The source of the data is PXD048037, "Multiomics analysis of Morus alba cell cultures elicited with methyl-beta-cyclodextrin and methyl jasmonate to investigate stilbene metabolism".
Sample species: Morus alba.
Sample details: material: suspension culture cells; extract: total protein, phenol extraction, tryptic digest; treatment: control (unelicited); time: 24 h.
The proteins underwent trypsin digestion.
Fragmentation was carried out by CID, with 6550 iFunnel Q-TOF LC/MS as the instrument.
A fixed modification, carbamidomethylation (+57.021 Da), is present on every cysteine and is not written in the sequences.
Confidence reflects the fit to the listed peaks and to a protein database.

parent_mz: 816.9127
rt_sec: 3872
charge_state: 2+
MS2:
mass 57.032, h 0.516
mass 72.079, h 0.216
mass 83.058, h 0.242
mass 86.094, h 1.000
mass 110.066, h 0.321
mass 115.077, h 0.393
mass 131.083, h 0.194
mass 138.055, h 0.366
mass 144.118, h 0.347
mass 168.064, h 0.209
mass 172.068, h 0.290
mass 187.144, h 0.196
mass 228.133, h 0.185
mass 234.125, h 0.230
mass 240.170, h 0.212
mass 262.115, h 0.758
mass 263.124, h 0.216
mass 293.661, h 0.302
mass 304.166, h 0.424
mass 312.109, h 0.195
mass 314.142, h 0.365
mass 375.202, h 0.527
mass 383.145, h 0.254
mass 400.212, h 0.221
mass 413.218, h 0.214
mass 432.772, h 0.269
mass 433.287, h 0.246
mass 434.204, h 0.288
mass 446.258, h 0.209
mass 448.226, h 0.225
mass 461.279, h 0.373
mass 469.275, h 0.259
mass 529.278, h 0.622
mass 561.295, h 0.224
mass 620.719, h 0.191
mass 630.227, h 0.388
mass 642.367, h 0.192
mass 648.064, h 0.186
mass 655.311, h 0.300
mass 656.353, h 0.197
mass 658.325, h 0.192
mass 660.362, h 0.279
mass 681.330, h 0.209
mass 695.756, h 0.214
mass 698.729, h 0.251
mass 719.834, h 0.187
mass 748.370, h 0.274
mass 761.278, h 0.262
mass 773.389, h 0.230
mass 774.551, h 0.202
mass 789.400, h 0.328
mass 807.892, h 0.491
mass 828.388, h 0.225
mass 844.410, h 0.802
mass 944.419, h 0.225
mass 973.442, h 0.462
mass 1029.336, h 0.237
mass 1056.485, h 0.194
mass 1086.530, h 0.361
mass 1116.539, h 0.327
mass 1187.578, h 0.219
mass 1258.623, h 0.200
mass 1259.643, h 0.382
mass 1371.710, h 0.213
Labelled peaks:
| m/z | ion |
|---|---|
| 304.166 | y2 +ER |
| 844.410 | y8 |
| 973.442 | y9 +E |
| 1086.530 | y10 +L |
| 1187.578 | y11 +T |
| 1371.710 | y13 +IA |
| 262.115 | b2 +NF |
| 375.202 | b3 +I |
| 660.362 | b6 +ATL |
| 789.400 | b7 +E |
| 1258.623 | b12 |
| 529.278 | b5-H2O |
| 642.367 | b6-H2O |
| 234.125 | a2 |
| 807.892 | p-H2O^2+ |
| 72.079 | V immonium |
| 86.094 | L/I immonium |
Peptide matches:
1. NFIATLEPVTGDAER 99%
Calculated mass: 1631.8155 Da; Share of listed intensity explained: 38%; Backbone bonds with an ion: 8 of 14; Protein: La-like protein (L484_007270, W9RMR2); Protein positions: 397-411; Observed mass: 1631.811 Da